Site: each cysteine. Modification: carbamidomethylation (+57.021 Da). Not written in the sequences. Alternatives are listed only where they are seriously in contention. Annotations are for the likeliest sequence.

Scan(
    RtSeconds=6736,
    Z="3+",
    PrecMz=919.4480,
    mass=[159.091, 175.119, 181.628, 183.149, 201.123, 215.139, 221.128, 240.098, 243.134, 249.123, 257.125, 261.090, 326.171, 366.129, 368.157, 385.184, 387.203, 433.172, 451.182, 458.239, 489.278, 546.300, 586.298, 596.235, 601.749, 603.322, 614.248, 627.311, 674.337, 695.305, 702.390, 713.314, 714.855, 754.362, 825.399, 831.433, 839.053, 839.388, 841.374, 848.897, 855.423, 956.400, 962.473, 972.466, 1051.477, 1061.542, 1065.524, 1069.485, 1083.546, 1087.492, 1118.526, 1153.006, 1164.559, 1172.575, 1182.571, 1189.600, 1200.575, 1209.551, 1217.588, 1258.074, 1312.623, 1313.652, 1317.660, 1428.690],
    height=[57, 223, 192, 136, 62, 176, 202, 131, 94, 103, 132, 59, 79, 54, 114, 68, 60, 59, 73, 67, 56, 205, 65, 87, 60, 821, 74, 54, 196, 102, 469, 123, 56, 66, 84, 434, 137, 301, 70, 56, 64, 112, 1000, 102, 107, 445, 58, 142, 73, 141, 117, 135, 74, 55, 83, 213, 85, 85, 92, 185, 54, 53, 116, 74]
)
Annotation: 962.473 y9; 603.322 y6; 702.390 y7; 1061.542 y10; 831.433 y8; 175.119 y1; 1189.600 y11; 546.300 y5; 221.128 a2; 215.139 internal LE-CO; 1069.485 b9; 257.125 internal QQ; 713.314 b6; 1317.660 y12; 956.400 b8; 1051.477 b9-H2O; 249.123 b2; 695.305 b6-H2O; 243.134 internal LE; 596.235 b5-H2O; 1182.571 b10; 1428.690 y13-NH3; 614.248 b5; 1164.559 b10-H2O; 451.182 b4; 841.374 b7; 385.184 internal QQQ; 586.298 y6-NH3; 261.090 internal ME; 433.172 b4-H2O; 489.278 y4; 714.855 y13-NH3++; 1172.575 y11-NH3; 366.129 internal SDY
First choice: TFSDYVQDLLEQQQVMEVGGNTVR
Confidence in the match: 99%
Calculated monoisotopic mass: 2755.3123 Da; Mass error: +3.6 ppm; Matched intensity: 67%; Observed mass: 2755.322 Da
Probably co-isolated: SIWAFGPDATGPNILVDDTLPSEVDK, charge 3, m/z 919.79; its peaks: 201.123 b2; 387.203 b3; 458.239 b4; 674.337 y6; 1118.526 y10; 1200.575 b12; 1217.588 y11

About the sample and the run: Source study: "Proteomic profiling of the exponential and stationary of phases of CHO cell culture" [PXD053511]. The analysed material came from Cricetulus griseus. The sample: strain: CHO-K1GS (non-antibody producing); material: cell pellet; medium: CD FortiCHO with 4 mM L-glutamine; treatment: cycloheximide before harvest; dose: 100 µg/ml for 5 min; time: 96 h (exponential phase). Protease: trypsin. Measured on Orbitrap Eclipse (HCD).